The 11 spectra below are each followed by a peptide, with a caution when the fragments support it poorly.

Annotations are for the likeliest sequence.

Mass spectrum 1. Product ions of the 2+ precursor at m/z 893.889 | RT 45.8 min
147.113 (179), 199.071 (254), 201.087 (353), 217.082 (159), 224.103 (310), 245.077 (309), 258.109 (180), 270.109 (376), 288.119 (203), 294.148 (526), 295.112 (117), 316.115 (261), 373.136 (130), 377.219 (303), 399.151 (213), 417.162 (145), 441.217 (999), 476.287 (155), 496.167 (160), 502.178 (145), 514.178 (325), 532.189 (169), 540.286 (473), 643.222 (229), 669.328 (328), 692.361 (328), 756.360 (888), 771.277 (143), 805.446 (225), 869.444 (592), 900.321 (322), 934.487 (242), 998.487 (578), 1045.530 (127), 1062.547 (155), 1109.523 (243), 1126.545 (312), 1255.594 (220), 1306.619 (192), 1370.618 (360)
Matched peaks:
147.11  y1
199.07  b2-H2O
201.09  int(AE)
217.08  b2
245.08  int(ED)
258.11  int(EQ)
270.11  b3-H2O
288.12  b3
294.15  y2
295.11  int(FM(+15.99))
316.12  int(AED)
373.14  int(DEQ)
377.22  y3-CH4SO
399.15  b4-H2O
417.16  b4
441.22  y3
476.29  y4-CH4SO
502.18  int(EDEQ)
514.18  b5-H2O
532.19  b5
540.29  y4
643.22  b6-H2O
669.33  y5
692.36  y6-CH4SO
756.36  y6
771.28  b7-H2O
805.45  y7-CH4SO
869.44  y7
900.32  b8-H2O
934.49  y8-CH4SO
998.49  y8
1062.55  y9-CH4SO
1109.52  y9-NH3
1126.55  y9
1255.59  y10
1306.62  y11-CH4SO
1370.62  y11
Best match: ESAEDEQELSEVFM(+15.99)K (high, 99%)
Modified residues: oxidation on M14
Chemical formula: C74H115N17O32S
Theoretical neutral mass: 1785.7615 Da

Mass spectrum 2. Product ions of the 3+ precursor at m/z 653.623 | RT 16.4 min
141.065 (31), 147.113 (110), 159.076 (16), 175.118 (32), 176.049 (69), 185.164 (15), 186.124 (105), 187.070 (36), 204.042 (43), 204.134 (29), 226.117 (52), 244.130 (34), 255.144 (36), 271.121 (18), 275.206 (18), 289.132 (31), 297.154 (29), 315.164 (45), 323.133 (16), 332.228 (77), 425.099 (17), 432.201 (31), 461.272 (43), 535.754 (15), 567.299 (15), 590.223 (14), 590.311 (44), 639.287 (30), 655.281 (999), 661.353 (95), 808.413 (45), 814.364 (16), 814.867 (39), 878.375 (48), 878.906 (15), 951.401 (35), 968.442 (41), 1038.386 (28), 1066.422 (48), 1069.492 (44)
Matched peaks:
147.11  y1
176.05  a1
204.04  b1
275.21  y2
315.16  int(KAD)
332.23  y3
461.27  y4
590.31  y5
661.35  y6
808.41  y7
814.36  y14++
968.44  y8
1069.49  y9
Best match: (+43.01)-C(+57.02)KADDKETC(+57.02)FAEEGKK (high, 99%)
Modified residues: carbamylation on the N-terminus, carbamidomethylation on C1 and carbamidomethylation on C9
Chemical formula: C79H127N23O31S2
Theoretical neutral mass: 1957.8510 Da

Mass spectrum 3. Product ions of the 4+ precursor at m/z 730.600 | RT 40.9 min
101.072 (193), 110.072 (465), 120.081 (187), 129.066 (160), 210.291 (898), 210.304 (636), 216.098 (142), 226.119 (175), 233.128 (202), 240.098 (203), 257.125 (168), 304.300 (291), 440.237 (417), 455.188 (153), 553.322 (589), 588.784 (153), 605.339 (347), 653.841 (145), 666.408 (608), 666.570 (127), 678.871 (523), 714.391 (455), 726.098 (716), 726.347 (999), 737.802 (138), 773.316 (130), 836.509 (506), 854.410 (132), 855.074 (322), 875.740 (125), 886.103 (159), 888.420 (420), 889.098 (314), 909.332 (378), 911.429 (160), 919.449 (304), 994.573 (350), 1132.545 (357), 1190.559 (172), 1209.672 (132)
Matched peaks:
101.07  Imm-Q
110.07  Imm-H
120.08  Imm-F
129.07  int(AG)
216.10  int(SQ)
440.24  y3
553.32  y4
605.34  y11++
666.41  y5
678.87  y12++
714.39  y13++
726.10  precursor-H2O++++
726.35  precursor-NH3++++
836.51  y7
855.07  y22+++
994.57  y9
1209.67  y11
Best match: (+42.01)-GEKPYQC(+57.02)NQC(+57.02)GKAFSQSAGLILHQR (fairly high, 90%)
Modified residues: acetylation on the N-terminus, carbamidomethylation on C7 and carbamidomethylation on C10
Chemical formula: C124H195N39O39S2
Theoretical neutral mass: 2918.3916 Da

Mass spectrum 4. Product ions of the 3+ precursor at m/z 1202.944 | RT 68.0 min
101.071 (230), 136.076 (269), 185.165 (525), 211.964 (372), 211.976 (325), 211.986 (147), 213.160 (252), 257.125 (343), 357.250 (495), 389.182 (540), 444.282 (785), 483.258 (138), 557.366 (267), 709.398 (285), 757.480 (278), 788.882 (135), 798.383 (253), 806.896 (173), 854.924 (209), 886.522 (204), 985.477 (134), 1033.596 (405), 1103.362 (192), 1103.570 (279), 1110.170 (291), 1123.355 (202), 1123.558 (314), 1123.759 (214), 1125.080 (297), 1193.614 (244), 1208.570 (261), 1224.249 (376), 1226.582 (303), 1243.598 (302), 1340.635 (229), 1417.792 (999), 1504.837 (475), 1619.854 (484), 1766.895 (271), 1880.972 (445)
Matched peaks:
101.07  Imm-Q
257.13  int(AAGG)
357.25  y3
444.28  y4
483.26  int(PSALN)
557.37  y5
709.40  y13++
757.48  y7
798.38  b16-H2O++
854.92  b17-H2O++
886.52  y8
985.48  b19-H2O++
1033.60  y9
1125.08  y21++
1226.58  b11-H2O
1340.64  b13-H2O
1417.79  y13
1504.84  y14
1619.85  y15
1766.90  y16
1880.97  y17
Best match: APC(+57.02)KQM(+15.99)KLEAAGGPSALNFDSPSSLFESLISPIK (fairly high, 90%)
Modified residues: carbamidomethylation on C3 and oxidation on M6
Chemical formula: C159H256N40O51S2
Theoretical neutral mass: 3605.8110 Da

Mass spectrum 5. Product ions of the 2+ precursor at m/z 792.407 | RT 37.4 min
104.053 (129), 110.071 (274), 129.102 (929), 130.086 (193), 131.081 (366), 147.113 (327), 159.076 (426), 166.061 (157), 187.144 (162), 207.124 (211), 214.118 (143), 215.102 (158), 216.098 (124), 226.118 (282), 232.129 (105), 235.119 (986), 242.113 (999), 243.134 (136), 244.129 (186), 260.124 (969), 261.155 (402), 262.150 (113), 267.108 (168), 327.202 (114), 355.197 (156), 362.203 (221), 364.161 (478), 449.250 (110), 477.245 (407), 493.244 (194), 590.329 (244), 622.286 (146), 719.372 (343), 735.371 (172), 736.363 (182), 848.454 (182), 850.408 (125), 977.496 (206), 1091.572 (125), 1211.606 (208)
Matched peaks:
104.05  Imm-M
110.07  Imm-H
129.10  y1-H2O
130.09  y1-NH3
131.08  a2
147.11  y1
159.08  b2
207.12  int(PH-CO)
216.10  int(TN)
232.13  a3
235.12  int(PH)
242.11  b3-H2O
243.13  int(EI)
244.13  y2-NH3
260.12  b3
261.16  y2
267.11  int(HE)
355.20  b4-H2O
362.20  y3
364.16  int(PHE)
449.25  int(TLPH)
477.25  int(LPHE)
493.24  y4
590.33  int(PHEIL)
622.29  y5
719.37  int(PHEILE)
735.37  y6
736.36  b7
848.45  y7
977.50  y8
1091.57  b10
1211.61  y10
Best match: SATLPHEILEMTNK (high, 99%)
Modified residues: none
Chemical formula: C68H114N18O23S
Theoretical neutral mass: 1582.8025 Da

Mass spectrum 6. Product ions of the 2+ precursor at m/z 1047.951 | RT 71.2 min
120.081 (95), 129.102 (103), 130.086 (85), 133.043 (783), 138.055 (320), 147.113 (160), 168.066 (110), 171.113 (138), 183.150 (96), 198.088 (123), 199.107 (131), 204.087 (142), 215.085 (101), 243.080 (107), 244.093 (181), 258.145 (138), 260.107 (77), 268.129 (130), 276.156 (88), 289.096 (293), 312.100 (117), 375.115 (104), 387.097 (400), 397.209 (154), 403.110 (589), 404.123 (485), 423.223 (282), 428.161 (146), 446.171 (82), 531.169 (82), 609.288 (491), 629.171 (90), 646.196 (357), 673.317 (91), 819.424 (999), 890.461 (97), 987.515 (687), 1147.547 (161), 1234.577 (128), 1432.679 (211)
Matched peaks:
120.08  Imm-F
129.10  y1-H2O
130.09  y1-NH3
133.04  a1
147.11  y1
171.11  int(IG)
199.11  int(PT)
244.09  int(QD)
258.15  y2-H2O
260.11  b2
276.16  y2
289.10  int(C(+57.02)Q)
397.21  int(PIGE)
404.12  int(C(+57.02)QD)
423.22  y3
446.17  int(PTSC(+57.02))
531.17  b4-NH3
609.29  y5
646.20  b5-NH3
673.32  int(PIGEFE)
819.42  y7
890.46  y8
987.52  y9
1147.55  y10
1234.58  y11
1432.68  y13
Best match: C(+57.02)VC(+57.02)QDPTSC(+57.02)PAPIGEFEK (high, 99%)
Modified residues: carbamidomethylation on C1, carbamidomethylation on C3 and carbamidomethylation on C9
Chemical formula: C87H135N23O31S3
Theoretical neutral mass: 2093.8856 Da

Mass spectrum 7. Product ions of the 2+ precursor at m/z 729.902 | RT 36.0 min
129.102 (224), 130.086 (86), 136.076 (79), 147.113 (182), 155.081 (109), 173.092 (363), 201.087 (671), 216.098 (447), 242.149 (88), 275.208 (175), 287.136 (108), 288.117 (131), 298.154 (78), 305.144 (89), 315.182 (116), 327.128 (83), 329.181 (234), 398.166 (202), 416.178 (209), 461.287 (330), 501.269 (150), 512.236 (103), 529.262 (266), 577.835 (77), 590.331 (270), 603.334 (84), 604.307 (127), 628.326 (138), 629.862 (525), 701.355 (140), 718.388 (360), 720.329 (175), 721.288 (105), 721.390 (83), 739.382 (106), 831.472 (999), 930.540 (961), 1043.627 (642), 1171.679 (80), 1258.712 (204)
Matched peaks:
129.10  y1-H2O
130.09  y1-NH3
147.11  y1
173.09  a2
201.09  b2
216.10  int(SQ)
242.15  int(QL)
275.21  y2
288.12  b3
315.18  int(WK)
329.18  int(SQL)
398.17  b4-H2O
416.18  b4
461.29  y3
501.27  a5
512.24  b5-NH3
529.26  b5
577.84  y9-NH3++
590.33  y4
628.33  b6
629.86  y10++
701.36  y5-NH3
718.39  y5
721.39  precursor-NH3++
831.47  y6
930.54  y7
1043.63  y8
1171.68  y9
1258.71  y10
Best match: AESQLVLQEWKK (high, 99%)
Modified residues: none
Chemical formula: C66H107N17O20
Theoretical neutral mass: 1457.7878 Da

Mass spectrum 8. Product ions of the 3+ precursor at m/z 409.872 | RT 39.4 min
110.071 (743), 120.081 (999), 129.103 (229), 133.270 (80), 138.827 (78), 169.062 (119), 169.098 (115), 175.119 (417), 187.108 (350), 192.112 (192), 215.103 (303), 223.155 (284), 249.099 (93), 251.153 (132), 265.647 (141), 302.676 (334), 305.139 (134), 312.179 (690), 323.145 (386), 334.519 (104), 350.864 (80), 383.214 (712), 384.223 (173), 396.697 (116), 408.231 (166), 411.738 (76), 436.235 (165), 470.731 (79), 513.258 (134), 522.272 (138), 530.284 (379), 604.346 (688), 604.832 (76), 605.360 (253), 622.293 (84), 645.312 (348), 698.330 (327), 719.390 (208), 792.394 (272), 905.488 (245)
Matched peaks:
110.07  Imm-H
120.08  Imm-F
169.06  b2-NH3
175.12  y1
192.11  y3++
223.16  int(HL-CO)
251.15  int(HL)
265.65  y4++
305.14  b3-H2O
312.18  y2
323.15  b3
383.21  y3
396.70  y6++
436.24  b4
513.26  y4-NH3
530.28  y4
645.31  y5
698.33  b6
792.39  y6
Best match: GQHLFDFAHR (high, 99%)
Modified residues: none
Chemical formula: C56H78N18O14
Theoretical neutral mass: 1226.5945 Da

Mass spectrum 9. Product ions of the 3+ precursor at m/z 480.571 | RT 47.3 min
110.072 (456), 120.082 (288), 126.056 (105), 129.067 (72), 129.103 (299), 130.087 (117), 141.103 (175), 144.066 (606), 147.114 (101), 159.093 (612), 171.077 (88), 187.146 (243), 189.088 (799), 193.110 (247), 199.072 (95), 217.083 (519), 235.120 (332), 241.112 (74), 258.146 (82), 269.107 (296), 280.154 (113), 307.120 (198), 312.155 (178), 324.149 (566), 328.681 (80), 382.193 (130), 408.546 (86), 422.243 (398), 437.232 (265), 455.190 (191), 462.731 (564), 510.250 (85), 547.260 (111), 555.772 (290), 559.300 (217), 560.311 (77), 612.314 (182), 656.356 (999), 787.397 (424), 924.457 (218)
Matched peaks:
110.07  Imm-H
120.08  Imm-F
129.10  y1-H2O
130.09  y1-NH3
147.11  y1
159.09  Imm-W
189.09  a2
199.07  b2-H2O
217.08  b2
235.12  int(PH)
241.11  int(HM-CO)
258.15  y2-NH3
269.11  int(HM)
280.15  y4++
312.16  b3-H2O
324.15  int(WH)
328.68  y5++
408.55  y9+++
422.24  y3
437.23  int(LWH)
455.19  int(WHM)
462.73  y7++
510.25  int(PHFQ)
547.26  y8-NH3++
555.77  y8++
559.30  y4
612.31  y9++
656.36  y5
787.40  y6
924.46  y7
Best match: DTLWHMPHFQK (high, 99%)
Modified residues: none
Chemical formula: C67H94N18O16S
Theoretical neutral mass: 1438.6816 Da

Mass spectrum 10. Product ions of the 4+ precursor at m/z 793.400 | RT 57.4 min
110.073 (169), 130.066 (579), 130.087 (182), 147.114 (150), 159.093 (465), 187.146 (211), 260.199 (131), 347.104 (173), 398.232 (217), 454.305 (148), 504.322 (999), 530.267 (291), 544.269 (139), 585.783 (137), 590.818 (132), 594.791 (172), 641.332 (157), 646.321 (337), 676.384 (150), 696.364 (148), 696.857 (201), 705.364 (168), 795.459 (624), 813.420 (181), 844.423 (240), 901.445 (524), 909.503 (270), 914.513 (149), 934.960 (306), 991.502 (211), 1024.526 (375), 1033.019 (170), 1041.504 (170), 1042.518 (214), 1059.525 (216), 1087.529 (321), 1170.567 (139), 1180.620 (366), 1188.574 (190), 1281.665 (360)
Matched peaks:
110.07  Imm-H
130.09  y1-NH3
147.11  y1
260.20  y2
398.23  y7++
504.32  y4
590.82  y11++
641.33  y12++
696.36  y13-H2O++
696.86  y13-NH3++
705.36  y13++
795.46  y7
909.50  y8
1024.53  y9
1180.62  y11
1188.57  b21++
1281.67  y12
Best match: RNKVTPN(+0.98)GYTLDQC(+57.02)IQTGVDNPGHPFIK (medium, 65%); or RN(+0.98)KVTPNGYTLDQC(+57.02)IQTGVDNPGHPFIK (very low, 10%); or RNKVTPNGYTLDQ(+0.98)C(+57.02)IQTGVDNPGHPFIK (very low, 10%)

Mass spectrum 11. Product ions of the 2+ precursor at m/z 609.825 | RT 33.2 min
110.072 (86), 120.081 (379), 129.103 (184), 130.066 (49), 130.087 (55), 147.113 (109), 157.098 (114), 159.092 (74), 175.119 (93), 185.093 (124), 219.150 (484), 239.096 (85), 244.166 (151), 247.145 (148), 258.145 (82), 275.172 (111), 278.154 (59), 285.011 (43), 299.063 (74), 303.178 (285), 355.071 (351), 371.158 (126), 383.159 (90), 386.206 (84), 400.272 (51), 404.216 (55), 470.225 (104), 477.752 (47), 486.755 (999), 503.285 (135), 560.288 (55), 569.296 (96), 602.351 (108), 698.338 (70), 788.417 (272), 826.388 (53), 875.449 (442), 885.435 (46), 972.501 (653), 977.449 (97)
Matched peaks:
120.08  Imm-F
129.10  y1-H2O
130.09  y1-NH3
147.11  y1
157.10  int(PS-CO)
185.09  int(PS)
219.15  a2
247.15  b2
258.15  y2-NH3
275.17  y2
371.16  int(PSGE)
386.21  y3-H2O
404.22  y3
470.23  int(PSGEV)
477.75  y9-H2O++
486.76  y9++
503.29  y4
560.29  y10++
569.30  int(PSGEVV)
602.35  y5
788.42  y7
875.45  y8
972.50  y9
Best match: VFPSGEVVEQK (high, 99%)
Modified residues: none
Chemical formula: C55H87N13O18
Theoretical neutral mass: 1217.6292 Da

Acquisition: Source organism: Homo sapiens. The data were collected using HCD fragmentation.